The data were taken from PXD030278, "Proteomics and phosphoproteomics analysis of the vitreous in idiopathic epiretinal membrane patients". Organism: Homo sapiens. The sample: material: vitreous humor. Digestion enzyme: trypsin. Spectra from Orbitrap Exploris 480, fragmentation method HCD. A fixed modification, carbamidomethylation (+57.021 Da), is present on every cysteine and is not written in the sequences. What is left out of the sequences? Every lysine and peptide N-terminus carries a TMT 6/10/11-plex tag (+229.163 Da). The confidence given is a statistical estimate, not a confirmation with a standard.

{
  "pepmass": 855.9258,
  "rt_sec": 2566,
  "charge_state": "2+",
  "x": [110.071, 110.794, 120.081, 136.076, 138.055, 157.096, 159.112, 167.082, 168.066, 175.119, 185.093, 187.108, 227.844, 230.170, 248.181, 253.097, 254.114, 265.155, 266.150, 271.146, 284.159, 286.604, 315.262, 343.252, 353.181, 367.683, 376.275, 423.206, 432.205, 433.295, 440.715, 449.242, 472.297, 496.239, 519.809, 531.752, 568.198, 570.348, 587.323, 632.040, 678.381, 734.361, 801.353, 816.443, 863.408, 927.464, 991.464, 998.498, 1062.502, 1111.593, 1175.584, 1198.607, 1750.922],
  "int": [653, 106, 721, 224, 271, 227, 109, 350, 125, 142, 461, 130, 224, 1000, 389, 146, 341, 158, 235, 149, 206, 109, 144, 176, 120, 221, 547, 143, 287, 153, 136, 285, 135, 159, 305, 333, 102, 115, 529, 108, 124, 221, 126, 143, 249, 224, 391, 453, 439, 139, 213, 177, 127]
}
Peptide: LEDM[Oxidation]EQALSPSVF
Assignment confidence: 0.99
Chemical formula: C72[13C]4H120N15[15N]O26S; Precursor error: -0.8 ppm; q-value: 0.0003; Protein: Plasma protease C1 inhibitor (SERPING1, P05155); Protein positions: 367-379; Protein's organism: Homo sapiens; Neutral mass: 1709.837 Da; Specificity: one end was not made by the enzyme; Residues whose order the peaks leave open: P10-S11, V12-F13
Peak annotations: y2 265.155, y4 449.242, b1 343.252, b2 472.297, b3 587.323, b4 734.361, b5 863.408, b6 991.464, b7 1062.502, b8 1175.584, b6-CH4SO 927.464, b7-CH4SO 998.498, b8-CH4SO 1111.593, a1 315.262, internal-PSV-H2O 266.150, internal-PSV 284.159, Imm-F 120.081, intact tag 230.170